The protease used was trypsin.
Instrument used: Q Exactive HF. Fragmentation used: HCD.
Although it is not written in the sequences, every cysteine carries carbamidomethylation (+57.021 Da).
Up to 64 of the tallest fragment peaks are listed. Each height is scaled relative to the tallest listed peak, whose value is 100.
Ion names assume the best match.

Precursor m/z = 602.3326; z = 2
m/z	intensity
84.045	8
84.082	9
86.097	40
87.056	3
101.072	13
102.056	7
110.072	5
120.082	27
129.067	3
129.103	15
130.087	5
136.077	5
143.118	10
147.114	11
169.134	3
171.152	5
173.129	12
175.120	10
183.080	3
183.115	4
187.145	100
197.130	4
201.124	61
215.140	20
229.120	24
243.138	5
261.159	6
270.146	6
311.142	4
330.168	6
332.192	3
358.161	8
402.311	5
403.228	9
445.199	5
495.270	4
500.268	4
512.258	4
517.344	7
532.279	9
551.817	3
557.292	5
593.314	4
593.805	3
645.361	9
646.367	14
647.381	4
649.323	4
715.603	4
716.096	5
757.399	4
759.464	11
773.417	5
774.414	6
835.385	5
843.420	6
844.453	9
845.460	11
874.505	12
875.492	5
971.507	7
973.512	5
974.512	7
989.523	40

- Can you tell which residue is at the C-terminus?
  Lysine, symbol K.

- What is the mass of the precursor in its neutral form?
  Applying (m/z − 1.00728) × 2 yields 1202.651 Da.

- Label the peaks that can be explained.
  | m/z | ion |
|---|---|
| 147.11 | y1 |
| 517.34 | y4 |
| 646.37 | y5 |
| 759.46 | y6 |
| 229.12 | b2 |
| 445.20 | b4 |
| 129.10 | y1-H2O |
| 130.09 | y1-NH3 |
| 201.12 | a2 |
| 593.31 | parent-H2O^2 |
| 593.81 | parent-NH3^2 |
| 330.17 | LSE internal |
| 84.05 | immonium E-H2O |
| 84.08 | immonium K-NH3 |
| 86.10 | immonium L/I |
| 102.06 | immonium E |

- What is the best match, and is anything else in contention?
  DLSELEEKLK
Probability correct: 95%
Likely interfering peptide: DLEAQIEAANK (2+, m/z 601.31): y2 261.16, b3 358.16, y5 532.28, y6 645.36, y7 773.42, y8 844.45